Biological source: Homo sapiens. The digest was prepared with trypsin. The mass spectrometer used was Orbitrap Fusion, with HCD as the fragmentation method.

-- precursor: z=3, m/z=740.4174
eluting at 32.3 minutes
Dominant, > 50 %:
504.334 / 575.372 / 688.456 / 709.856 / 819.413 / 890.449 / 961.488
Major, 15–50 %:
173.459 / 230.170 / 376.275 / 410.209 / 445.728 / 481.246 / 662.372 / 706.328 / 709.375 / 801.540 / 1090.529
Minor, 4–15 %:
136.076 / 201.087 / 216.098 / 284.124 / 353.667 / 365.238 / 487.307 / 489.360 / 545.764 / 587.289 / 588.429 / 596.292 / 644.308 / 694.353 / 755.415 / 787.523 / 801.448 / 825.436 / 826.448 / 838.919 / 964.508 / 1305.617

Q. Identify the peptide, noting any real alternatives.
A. (+229.16)-EM(+15.99)EALAAETNLLLAQK(+229.16)
Certainty: very strong, 99%

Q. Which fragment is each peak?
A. 376.275 [y1]; 504.334 [y2]; 575.372 [y3]; 688.456 [y4]; 801.540 [y5]; 706.328 [b4]; 819.413 [b5]; 890.449 [b6]; 961.488 [b7]; 1090.529 [b8]; 1305.617 [b10]; 487.307 [y2-NH3]; 755.415 [b5-CH4SO]; 826.448 [b6-CH4SO]; 201.087 [internal-EA]; 216.098 [internal-TN]; 230.170 [whole tag]

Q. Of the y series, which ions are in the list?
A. y1, y2, y3, y4 and y5.

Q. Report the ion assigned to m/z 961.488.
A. For m/z 961.488, the assignment is b7: the first 7 residues (EMEALAA), charge 1+.

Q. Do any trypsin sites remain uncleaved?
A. Zero.